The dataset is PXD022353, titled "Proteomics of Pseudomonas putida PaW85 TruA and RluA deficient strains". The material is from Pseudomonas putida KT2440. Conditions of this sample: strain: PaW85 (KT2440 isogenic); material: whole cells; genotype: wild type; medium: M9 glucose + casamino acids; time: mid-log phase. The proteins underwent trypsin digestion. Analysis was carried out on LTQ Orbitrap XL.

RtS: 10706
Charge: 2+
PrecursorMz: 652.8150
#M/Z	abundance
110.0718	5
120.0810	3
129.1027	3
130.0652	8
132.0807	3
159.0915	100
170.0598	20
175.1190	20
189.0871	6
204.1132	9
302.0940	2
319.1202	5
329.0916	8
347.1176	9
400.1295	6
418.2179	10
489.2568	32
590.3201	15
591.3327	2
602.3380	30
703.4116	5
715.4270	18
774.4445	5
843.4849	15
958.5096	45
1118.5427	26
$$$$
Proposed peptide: WC(cam)DQLIAGWR
Estimated confidence: firm, 99%
Other possibilities: n/a
Modified residues: carbamidomethylation on C2
Monoisotopic mass: 1303.6132 Da
Precursor mass error: +1.7 ppm
Backbone bonds with an ion: 8 of 9
Organism: Pseudomonas putida
Measured neutral mass: 1303.615 Da
Ion assignments: y1 = 175.1190, y3 = 418.2179, y4 = 489.2568, y5 = 602.3380, y6 = 715.4270, y7 = 843.4849, y8 = 958.5096, y9 = 1118.5427, b2 = 347.1176, a2 = 319.1202, imm(W) = 159.0915